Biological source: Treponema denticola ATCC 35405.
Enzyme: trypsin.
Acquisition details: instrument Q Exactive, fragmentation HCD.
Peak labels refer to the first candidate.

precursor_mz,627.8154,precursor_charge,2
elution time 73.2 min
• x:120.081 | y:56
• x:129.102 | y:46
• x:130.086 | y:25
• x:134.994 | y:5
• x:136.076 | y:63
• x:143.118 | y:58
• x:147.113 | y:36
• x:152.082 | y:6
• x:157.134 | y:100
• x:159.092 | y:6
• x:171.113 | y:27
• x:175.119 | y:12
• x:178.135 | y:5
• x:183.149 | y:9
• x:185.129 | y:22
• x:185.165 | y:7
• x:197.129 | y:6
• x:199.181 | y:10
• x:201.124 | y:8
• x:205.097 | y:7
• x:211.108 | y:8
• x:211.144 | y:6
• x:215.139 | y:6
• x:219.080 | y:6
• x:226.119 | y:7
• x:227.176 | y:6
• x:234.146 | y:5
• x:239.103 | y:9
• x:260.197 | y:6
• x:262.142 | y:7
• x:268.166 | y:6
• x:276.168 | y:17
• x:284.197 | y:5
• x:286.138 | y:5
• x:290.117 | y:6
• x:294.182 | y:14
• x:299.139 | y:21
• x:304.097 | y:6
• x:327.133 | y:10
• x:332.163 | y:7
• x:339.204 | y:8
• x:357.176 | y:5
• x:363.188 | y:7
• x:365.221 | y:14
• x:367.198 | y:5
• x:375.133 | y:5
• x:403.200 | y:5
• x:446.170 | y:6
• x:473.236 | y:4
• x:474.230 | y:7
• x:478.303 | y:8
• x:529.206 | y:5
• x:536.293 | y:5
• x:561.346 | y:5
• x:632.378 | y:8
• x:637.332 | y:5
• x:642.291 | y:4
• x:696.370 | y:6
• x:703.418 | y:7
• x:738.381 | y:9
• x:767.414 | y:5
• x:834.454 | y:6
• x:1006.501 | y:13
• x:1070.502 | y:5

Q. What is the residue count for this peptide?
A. Peptide length = 12 residues.

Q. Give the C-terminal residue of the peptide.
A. Lysine, i.e. K.

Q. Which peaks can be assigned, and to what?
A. y1+ 147.11; y2+ 294.18; y3+ 365.22; y4+ 478.30; y6+ 696.37; y7+ 767.41; y10+ 1070.50; b2+ 185.13; b4+ 357.18; y1-H2O+ 129.10; y1-NH3+ 130.09; y6-CH4SO+ 632.38; y7-CH4SO+ 703.42; y8-CH4SO+ 834.45; y10-CH4SO+ 1006.50; a2+ 157.13; internal IGD 286.14; internal AAM(+15.99) 290.12; internal GDM 304.10; internal AM(+15.99)I 332.16; internal GDMA 375.13; internal AAM(+15.99)I 403.20; immonium F 120.08

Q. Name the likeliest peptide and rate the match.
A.
1) AIGDMAAM(+15.99)IAFK | 98%

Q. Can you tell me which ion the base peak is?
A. m/z 157.134 corresponds to a2+, i.e. the first 2 residues (AI), charge 1+, minus CO.